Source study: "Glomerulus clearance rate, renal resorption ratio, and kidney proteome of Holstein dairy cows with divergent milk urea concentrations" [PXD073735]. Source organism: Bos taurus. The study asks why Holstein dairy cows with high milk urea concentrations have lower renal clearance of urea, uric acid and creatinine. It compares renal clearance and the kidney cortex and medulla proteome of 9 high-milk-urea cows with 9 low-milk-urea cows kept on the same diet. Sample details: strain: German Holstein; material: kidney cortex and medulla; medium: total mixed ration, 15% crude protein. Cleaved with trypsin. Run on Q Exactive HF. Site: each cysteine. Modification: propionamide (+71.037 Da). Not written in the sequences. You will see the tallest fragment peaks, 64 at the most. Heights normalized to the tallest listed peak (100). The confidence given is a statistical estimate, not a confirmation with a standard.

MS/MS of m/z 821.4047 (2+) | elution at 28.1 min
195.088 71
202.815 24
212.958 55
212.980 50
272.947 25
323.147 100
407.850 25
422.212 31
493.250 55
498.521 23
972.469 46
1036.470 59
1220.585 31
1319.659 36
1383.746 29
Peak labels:
195.088	b2+
323.147	b3+
422.212	b4+
493.250	b5+
972.469	y9-CH4SO+
1036.470	y9+
1220.585	y11+
1319.659	y12+
Peptide candidates:
1. GHQVALGLM[Oxidation]ESEQAR | 0.90
Modifications: oxidation on M9
Monoisotopic mass: 1640.7941 Da
Intensity explained: 65%
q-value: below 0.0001
Organism: Bos taurus
Measured neutral mass: 1640.795 Da